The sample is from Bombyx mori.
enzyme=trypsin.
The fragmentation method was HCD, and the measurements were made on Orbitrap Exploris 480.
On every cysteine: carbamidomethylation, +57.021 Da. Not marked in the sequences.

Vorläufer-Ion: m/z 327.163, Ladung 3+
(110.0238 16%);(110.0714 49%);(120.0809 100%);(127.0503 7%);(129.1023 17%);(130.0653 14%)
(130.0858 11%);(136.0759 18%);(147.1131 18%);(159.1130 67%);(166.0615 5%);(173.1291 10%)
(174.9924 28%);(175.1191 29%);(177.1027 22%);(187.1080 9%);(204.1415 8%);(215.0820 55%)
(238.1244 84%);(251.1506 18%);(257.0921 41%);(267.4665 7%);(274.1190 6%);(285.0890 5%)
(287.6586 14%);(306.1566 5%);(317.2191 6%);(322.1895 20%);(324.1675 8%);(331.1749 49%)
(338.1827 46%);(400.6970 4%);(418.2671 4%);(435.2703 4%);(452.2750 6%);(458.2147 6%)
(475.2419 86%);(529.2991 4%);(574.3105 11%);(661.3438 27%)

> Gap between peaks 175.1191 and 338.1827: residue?
It works out to 163.0636, which fits tyrosine (Y) (residue mass 163.0633).

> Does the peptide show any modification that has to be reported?
No modification to report.

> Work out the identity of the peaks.
175.1191 = y1, 338.1827 = y2, 475.2419 = y3, 238.1244 = y3(2+), 574.3105 = y4, 287.6586 = y4(2+), 661.3438 = y5, 331.1749 = y5(2+), 458.2147 = y3-NH3, 159.1130 = int SV-CO, 187.1080 = int SV, 306.1566 = int SVH-H2O, 324.1675 = int SVH, 110.0714 = imm H, 120.0809 = imm F, 136.0759 = imm Y

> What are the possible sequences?
  NGFSVHYR [99%]